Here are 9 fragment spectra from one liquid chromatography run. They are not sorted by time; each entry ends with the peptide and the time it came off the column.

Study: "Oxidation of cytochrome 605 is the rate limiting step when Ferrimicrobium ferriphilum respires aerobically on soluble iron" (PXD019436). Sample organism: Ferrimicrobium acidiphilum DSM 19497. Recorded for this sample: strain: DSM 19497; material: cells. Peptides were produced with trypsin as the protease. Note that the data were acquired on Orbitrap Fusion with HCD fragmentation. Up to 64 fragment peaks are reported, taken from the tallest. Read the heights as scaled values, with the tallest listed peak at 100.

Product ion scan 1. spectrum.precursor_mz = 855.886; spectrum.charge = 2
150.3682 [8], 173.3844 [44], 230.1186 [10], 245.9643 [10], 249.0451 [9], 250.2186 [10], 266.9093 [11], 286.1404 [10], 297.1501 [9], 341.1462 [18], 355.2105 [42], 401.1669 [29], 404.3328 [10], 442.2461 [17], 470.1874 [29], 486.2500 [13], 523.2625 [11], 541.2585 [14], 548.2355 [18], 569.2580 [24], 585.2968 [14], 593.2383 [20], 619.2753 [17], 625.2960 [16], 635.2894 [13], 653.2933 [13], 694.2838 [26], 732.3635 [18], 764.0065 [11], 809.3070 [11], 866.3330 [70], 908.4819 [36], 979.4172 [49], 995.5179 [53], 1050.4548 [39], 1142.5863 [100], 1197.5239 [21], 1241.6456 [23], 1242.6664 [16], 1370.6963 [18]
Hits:
  IDGDLFAIGDTC(triox)SHAK (fairly confident, 90%)
Annotation:
mz,ion
286.1404,b3
355.2105,y3
401.1669,b4
442.2461,y4
593.2383,y5
694.2838,y6
732.3635,b7
809.3070,y7
866.3330,y8
979.4172,y9
1050.4548,y10
1197.5239,y11
RT (min): 34.2

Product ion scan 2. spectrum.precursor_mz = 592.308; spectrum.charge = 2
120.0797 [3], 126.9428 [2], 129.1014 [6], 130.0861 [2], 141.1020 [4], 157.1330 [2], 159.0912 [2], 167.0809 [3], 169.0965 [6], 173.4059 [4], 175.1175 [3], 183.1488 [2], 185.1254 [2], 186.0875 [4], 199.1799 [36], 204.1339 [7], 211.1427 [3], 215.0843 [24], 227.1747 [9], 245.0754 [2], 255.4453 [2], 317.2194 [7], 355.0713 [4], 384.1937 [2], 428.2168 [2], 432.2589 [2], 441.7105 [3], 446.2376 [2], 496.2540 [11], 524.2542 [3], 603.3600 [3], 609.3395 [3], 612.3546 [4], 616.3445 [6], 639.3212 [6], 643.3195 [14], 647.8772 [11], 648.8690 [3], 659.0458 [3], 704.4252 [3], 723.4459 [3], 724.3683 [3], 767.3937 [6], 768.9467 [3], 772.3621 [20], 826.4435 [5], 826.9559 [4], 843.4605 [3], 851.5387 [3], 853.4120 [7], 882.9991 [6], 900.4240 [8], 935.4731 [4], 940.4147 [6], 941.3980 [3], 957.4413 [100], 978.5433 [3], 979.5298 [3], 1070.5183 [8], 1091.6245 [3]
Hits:
  LIGQQ(deam)FSYAR (confident, 99%)
Annotation:
mz,ion
120.0797,imm. F
175.1175,y1
186.0875,int GQ
199.1799,a2
227.1747,b2
428.2168,int IGQQ(deam)
441.7105,y7-H2O++
496.2540,y4
643.3195,y5
772.3621,y6
900.4240,y7
940.4147,y8-NH3
957.4413,y8
1070.5183,y9
RT (min): 28.6

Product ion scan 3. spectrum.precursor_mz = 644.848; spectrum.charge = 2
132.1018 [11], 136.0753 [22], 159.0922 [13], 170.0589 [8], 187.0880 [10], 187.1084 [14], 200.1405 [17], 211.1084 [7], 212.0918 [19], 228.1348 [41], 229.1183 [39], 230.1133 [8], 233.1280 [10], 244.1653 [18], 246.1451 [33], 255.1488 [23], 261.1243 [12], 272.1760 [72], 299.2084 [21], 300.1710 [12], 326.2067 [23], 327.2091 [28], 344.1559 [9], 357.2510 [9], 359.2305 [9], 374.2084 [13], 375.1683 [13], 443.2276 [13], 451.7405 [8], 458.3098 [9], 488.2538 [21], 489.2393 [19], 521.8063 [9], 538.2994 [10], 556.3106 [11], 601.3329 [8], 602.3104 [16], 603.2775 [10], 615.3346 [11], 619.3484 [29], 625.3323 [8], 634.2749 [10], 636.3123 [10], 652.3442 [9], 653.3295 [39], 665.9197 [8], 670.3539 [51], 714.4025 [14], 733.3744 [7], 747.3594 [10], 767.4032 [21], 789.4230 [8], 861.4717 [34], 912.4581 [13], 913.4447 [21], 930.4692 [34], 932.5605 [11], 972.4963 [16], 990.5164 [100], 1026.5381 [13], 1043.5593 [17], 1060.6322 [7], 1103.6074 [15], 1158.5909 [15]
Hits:
  LGGVTQNPYLNL (confident, 99%)
Annotation:
mz,ion
132.1018,y1
136.0753,imm. Y
200.1405,a3
228.1348,b3
229.1183,y2-NH3
230.1133,int TQ
233.1280,int PY-CO
246.1451,y2
261.1243,int PY
299.2084,a4
327.2091,b4
344.1559,int TQN
359.2305,y3
374.2084,int PYL
375.1683,int NPY
443.2276,int VTQN
488.2538,int NPYL
538.2994,b6-H2O
556.3106,b6
602.3104,y5-NH3
619.3484,y5
652.3442,b7-H2O
653.3295,b7-NH3
670.3539,b7
767.4032,b8
912.4581,b9-H2O
913.4447,b9-NH3
930.4692,b9
1026.5381,b10-NH3
1043.5593,b10
1158.5909,y11-NH3
RT (min): 39.1

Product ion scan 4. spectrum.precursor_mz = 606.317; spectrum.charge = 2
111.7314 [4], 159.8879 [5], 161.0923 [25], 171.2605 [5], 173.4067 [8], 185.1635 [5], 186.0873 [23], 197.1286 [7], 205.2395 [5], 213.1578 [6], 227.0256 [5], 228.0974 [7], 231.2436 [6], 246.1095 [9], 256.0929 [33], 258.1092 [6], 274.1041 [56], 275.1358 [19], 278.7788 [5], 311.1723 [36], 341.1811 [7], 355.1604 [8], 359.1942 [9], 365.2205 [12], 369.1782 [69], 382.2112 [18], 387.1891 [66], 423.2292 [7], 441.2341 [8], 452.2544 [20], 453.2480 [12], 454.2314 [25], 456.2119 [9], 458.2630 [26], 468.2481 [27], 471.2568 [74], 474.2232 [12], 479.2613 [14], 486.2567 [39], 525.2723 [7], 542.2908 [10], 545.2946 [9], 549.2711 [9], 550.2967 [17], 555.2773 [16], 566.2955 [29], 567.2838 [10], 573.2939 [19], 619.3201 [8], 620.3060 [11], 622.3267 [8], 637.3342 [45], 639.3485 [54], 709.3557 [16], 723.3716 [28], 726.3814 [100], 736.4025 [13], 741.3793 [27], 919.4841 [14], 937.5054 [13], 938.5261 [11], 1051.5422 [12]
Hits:
  DGTLVSPAPVNAA (confident, 99%)
Annotation:
mz,ion
161.0923,y2
186.0873,int NA
197.1286,int PV
246.1095,a3
256.0929,b3-H2O
258.1092,y3-NH3
274.1041,b3
275.1358,y3
311.1723,int PVN
359.1942,a4
365.2205,int PAPV
369.1782,b4-H2O
382.2112,int APVN
387.1891,b4
454.2314,y5-NH3
458.2630,a5
468.2481,b5-H2O
471.2568,y5
479.2613,int PAPVN
486.2567,b5
525.2723,y6-NH3
542.2908,y6
545.2946,a6
550.2967,int PAPVNA
555.2773,b6-H2O
573.2939,b6
622.3267,y7-NH3
639.3485,y7
709.3557,y8-NH3
723.3716,b8-H2O
726.3814,y8
741.3793,b8
919.4841,b10-H2O
937.5054,b10
938.5261,y10
1051.5422,b11
RT (min): 35.3

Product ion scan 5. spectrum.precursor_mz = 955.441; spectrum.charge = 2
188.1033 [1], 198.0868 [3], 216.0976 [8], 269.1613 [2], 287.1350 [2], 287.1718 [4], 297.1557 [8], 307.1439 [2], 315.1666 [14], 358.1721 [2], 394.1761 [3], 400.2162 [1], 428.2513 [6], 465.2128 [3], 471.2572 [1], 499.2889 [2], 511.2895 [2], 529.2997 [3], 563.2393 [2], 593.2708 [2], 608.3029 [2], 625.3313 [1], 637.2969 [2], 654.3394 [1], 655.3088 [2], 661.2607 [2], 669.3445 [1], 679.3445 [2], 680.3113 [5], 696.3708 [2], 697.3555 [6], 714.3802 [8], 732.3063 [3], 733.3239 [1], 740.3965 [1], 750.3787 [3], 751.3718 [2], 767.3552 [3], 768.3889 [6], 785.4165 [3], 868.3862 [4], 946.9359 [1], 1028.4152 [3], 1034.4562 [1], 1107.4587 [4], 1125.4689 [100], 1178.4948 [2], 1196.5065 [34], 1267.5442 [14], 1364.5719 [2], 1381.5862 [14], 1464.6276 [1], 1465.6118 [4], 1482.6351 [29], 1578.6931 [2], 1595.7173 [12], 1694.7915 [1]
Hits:
  NTVITNAAPC(cam)TSSQASC(cam)K (confident, 99%)
Annotation:
mz,ion
188.1033,a2
198.0868,b2-H2O
216.0976,b2
287.1350,int TNA
287.1718,a3
297.1557,b3-H2O
307.1439,y2
315.1666,b3
358.1721,int TNAA
394.1761,y3
428.2513,b4
465.2128,y4
511.2895,b5-H2O
529.2997,b5
563.2393,y10++
593.2708,y5
625.3313,b6-H2O
661.2607,int PC(cam)TSSQ
680.3113,y6
696.3708,b7-H2O
697.3555,b7-NH3
714.3802,b7
768.3889,b8-NH3
785.4165,b8
868.3862,y8
946.9359,precursor-NH3++
1028.4152,y9
1107.4587,y10-H2O
1125.4689,y10
1178.4948,y11-H2O
1196.5065,y11
1267.5442,y12
1364.5719,y13-NH3
1381.5862,y13
1464.6276,y14-H2O
1465.6118,y14-NH3
1482.6351,y14
1578.6931,y15-NH3
1595.7173,y15
1694.7915,y16
RT (min): 21.8

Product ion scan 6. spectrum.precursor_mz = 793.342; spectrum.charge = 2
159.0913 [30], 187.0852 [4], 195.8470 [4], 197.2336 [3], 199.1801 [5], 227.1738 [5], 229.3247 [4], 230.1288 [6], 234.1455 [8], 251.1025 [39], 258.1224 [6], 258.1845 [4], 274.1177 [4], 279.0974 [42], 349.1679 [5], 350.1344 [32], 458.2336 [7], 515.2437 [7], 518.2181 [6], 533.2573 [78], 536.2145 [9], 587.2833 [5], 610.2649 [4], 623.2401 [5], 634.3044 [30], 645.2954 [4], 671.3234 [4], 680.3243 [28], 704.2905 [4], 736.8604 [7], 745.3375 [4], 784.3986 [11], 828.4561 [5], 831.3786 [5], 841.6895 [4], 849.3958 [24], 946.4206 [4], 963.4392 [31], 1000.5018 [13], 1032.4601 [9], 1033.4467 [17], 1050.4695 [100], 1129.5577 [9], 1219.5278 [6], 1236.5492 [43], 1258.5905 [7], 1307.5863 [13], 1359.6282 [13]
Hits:
  DYAWSNSQTPSDSK (confident, 99%)
Annotation:
mz,ion
159.0913,imm. W
230.1288,int AW-CO
234.1455,y2
251.1025,a2
258.1224,int AW
274.1177,int WS
279.0974,b2
349.1679,y3
350.1344,b3
515.2437,y5-H2O
533.2573,y5
536.2145,b4
610.2649,y11-NH3++
623.2401,b5
634.3044,y6
645.2954,y12-H2O++
745.3375,y7-NH3
831.3786,y8-H2O
849.3958,y8
963.4392,y9
1032.4601,y10-H2O
1033.4467,y10-NH3
1050.4695,y10
1219.5278,y11-NH3
1236.5492,y11
1307.5863,y12
RT (min): 25.5

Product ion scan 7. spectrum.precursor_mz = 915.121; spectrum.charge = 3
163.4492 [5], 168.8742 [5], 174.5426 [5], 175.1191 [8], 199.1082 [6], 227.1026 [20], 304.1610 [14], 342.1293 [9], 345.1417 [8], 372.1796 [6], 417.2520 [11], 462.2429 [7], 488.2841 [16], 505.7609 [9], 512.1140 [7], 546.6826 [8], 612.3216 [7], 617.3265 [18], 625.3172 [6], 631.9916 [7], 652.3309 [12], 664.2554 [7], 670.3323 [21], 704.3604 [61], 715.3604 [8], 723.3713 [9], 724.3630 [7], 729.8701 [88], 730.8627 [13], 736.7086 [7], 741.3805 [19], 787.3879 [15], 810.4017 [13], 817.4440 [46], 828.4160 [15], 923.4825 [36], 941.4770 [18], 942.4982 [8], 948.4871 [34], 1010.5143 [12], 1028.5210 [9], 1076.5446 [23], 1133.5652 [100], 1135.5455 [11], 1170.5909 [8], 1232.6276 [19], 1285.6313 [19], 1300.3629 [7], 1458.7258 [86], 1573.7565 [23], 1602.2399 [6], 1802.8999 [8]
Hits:
  EQ(deam)IAQVASISAADPEVGQMISEAIER (fairly confident, 90%)
  EQIAQ(deam)VASISAADPEVGQMISEAIER (doubtful, 5%)
Annotation for the first candidate:
mz,ion
175.1191,y1
199.1082,int PE-CO
227.1026,int PE
304.1610,y2
342.1293,int DPE
345.1417,int SAAD
372.1796,b3
417.2520,y3
488.2841,y4
617.3265,y5
652.3309,b6-H2O
670.3323,b6
704.3604,y6
723.3713,b7-H2O
724.3630,b7-NH3
729.8701,y13++
741.3805,b7
787.3879,y14++
810.4017,b8-H2O
817.4440,y7
828.4160,b8
923.4825,b9-H2O
948.4871,y8
1010.5143,b10-H2O
1028.5210,b10
1076.5446,y9
1133.5652,y10
1170.5909,b12
1232.6276,y11
1285.6313,b13
1458.7258,y13
1573.7565,y14
RT (min): 45.4

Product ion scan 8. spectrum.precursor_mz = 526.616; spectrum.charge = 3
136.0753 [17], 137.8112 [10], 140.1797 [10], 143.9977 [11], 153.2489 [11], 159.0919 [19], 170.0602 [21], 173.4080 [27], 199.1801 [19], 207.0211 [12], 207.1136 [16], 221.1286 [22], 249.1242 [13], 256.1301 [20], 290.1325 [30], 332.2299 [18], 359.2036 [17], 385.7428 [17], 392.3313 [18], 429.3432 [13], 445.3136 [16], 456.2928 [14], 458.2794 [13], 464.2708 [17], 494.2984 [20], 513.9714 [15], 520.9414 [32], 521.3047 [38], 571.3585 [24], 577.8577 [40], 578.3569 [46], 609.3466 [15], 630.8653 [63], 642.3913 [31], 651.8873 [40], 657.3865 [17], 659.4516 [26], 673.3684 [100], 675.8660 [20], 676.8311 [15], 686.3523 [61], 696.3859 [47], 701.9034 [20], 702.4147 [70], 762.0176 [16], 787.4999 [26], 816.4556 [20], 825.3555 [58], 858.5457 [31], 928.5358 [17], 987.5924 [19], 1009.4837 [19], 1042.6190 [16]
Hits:
  WMSSVQ(deam)AQTILGKK (confident, 99%)
Annotation:
mz,ion
159.0919,imm. W
290.1325,a2
332.2299,y3
385.7428,y7-NH3++
445.3136,y4
494.2984,y9++
520.9414,precursor-NH3+++
630.8653,y12++
659.4516,y6
696.3859,y13++
787.4999,y7
858.5457,y8
987.5924,y9
RT (min): 64.0

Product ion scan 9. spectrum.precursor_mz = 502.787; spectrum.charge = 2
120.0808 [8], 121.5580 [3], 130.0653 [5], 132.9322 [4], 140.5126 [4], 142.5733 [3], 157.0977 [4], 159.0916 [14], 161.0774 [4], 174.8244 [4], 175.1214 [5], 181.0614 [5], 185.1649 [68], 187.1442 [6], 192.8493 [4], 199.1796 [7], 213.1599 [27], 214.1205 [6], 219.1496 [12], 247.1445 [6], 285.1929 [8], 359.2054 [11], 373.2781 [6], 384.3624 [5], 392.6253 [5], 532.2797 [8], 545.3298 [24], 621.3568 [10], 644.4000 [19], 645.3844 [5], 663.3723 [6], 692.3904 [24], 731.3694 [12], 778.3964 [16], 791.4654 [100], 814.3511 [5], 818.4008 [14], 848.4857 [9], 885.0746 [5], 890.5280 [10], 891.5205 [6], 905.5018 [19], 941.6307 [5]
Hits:
  VGGVAWLFR (confident, 99%)
Annotation:
mz,ion
120.0808,imm. F
157.0977,b2
159.0916,imm. W
175.1214,y1
214.1205,b3
621.3568,y4
692.3904,y5
791.4654,y6
848.4857,y7
905.5018,y8
RT (min): 40.8